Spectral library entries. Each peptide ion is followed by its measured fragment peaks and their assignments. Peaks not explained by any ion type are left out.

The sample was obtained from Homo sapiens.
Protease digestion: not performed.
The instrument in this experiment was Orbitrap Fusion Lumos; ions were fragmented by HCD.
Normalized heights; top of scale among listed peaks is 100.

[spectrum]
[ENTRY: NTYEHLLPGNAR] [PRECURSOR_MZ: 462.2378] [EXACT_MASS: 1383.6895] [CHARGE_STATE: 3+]
Ion m/z	I	label
110.071	8	immonium H
136.076	7	immonium Y
175.119	4	y_1
188.103	7	a_2
216.098	5	b_2
249.099	4	int. EH-H2O
251.150	4	int. HL
257.640	26	y_5++
267.109	4	int. EH
314.131	4	b_5-H2O++
314.622	3	b_5-NH3++
340.161	3	int. PGNA
360.198	3	y_3
362.182	5	int. EHL-H2O
371.162	4	b_6-NH3++
380.193	6	int. EHL
417.220	16	y_4
430.172	7	int. YEH
439.253	8	y_8++
497.246	6	y_5-NH3
514.273	100	y_5
543.253	4	int. YEHL
585.310	4	y_10++
627.253	8	b_5-H2O
627.357	19	y_6
628.237	8	b_5-NH3
635.831	3	y_11++
645.262	6	b_5
740.441	14	y_7
741.322	5	b_6-NH3
758.344	6	b_6
877.500	3	y_8
Confidence in the match: 0.99